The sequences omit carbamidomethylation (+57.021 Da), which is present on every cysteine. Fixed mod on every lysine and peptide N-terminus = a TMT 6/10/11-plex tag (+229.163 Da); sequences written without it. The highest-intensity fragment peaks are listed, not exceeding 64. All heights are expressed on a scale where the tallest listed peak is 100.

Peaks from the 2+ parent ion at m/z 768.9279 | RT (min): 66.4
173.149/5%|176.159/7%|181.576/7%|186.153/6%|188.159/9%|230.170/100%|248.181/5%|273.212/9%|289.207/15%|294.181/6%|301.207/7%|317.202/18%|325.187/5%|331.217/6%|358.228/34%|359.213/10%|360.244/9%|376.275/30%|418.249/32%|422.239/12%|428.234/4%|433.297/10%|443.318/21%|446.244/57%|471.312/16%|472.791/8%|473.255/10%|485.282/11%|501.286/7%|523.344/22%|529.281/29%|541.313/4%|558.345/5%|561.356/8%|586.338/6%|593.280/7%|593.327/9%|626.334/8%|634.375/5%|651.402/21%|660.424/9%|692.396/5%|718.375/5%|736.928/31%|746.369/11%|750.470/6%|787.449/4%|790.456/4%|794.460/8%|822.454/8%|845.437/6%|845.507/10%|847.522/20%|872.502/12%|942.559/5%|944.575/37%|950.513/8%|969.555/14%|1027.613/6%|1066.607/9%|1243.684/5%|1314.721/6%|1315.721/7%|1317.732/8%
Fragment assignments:
mz,ion
230.170,intact tag
289.207,a1
294.181,internal PPV
317.202,b1
325.187,internal PVQ
376.275,y1
418.249,a2
422.239,internal PPVQ
428.234,b2-H2O
446.244,b2
472.791,y6++
523.344,y2
529.281,b3-CH4SO
593.280,b3
626.334,b4-CH4SO
634.375,y3-NH3
651.402,y3
736.928,precursor-CH4SO++
750.470,y4
822.454,b6-CH4SO
847.522,y5
944.575,y6
950.513,b7-CH4SO
1027.613,y7-CH4SO
Suggested sequence: SEM[Oxidation]PPVQFK
Assignment confidence: high, 99%
Modifications: oxidation on M3
Chemical formula: C64[13C]8H115N13[15N]2O19S
Theoretical neutral mass: 1535.8423 Da
Precursor error: -0.7 ppm
Explained intensity: 59%
Cleavages seen: 8 of 8
Residues whose order the peaks leave open: none

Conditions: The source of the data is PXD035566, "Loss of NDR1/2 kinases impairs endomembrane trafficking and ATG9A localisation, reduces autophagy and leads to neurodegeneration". The sample analysed here came from Mus musculus. Conditions of this sample: strain: C57BL/6J background; material: hippocampus; time: postnatal day 20; extract: total proteome (phospho-enrichment flow-through), high-pH reversed-phase fraction; tmt mix: 5 control and 5 Ndr1/2 double knockout hippocampi; fraction: high-pH fraction 4. Digested with trypsin. The mass spectrometer used was Orbitrap Eclipse, with HCD as the fragmentation method.